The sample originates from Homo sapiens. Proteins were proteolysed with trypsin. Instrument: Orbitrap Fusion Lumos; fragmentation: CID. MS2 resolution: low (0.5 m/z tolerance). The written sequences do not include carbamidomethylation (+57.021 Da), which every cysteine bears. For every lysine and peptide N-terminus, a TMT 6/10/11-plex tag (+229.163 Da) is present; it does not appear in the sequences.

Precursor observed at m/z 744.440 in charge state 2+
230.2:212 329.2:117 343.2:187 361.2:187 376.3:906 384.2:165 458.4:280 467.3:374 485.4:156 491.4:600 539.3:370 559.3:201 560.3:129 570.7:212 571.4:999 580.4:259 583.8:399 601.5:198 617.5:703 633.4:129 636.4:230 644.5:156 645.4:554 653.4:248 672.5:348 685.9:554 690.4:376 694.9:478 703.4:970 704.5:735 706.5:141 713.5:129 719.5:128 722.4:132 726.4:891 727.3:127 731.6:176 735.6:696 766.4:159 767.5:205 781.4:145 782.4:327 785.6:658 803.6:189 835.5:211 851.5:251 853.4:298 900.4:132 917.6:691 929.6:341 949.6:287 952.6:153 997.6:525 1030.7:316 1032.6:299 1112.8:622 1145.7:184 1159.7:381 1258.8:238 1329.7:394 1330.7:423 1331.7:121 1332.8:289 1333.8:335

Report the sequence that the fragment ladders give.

Since the precursor at m/z 744.440 has charge 2+, its neutral mass is 1486.865 Da.

y ions read from the C-terminal end; the starting point is water plus a proton (19.018):
y1 376.3: +357.3 = K(+229.16)
y2 491.4: +115.1 = D
y4 703.4: +212.0 = perhaps D + P, or L/I + V (order unknown)
y6 917.6: +214.2 = perhaps D + V, or L/I + T (order unknown)
y7 1032.6: +115.0 = D
y8 1145.7: +113.1 = L/I
From the final y ion to the whole peptide (MH+): 342.2 = L/I with the terminal +229.16

Starting from a proton (1.007), the b series reads from the N-terminus:
b1 343.2: +342.2 = L/I with the terminal +229.16
b3 571.4: +228.2 = perhaps D + L/I, or E + V, or M + P, or N + N (order unknown)
b4 672.5: +101.1 = T
b5 785.6: +113.1 = L/I
b7 997.6: +212.0 = perhaps D + P, or L/I + V (order unknown)
b8 1112.8: +115.2 = D
How far from the last b ion to MH+ minus water? 357.1 = K(+229.16)

That gives LLDTL[gap 212.0]DK; these steps do not settle the rest. Read L as L or I.

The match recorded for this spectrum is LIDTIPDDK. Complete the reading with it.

PD accounts for the 212.0 gap (calc. 212.080).
Whole peptide: calculated 1486.865 Da, measured 1486.865.

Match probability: 0.99
Ions assigned: {"y1+ +K": 376.3, "y2+ +D": 491.4, "y4+ +PD": 703.4, "y6+ +TI": 917.6, "y7+ +D": 1032.6, "y8+ +I": 1145.7, "b1+ +L": 343.2, "b3+ +ID": 571.4, "b4+ +T": 672.5, "b5+ +I": 785.6, "b7+ +PD": 997.6, "b8+ +D": 1112.8, "b5-H2O+": 767.5, "a4+": 644.5, "precursor-H2O++": 735.6}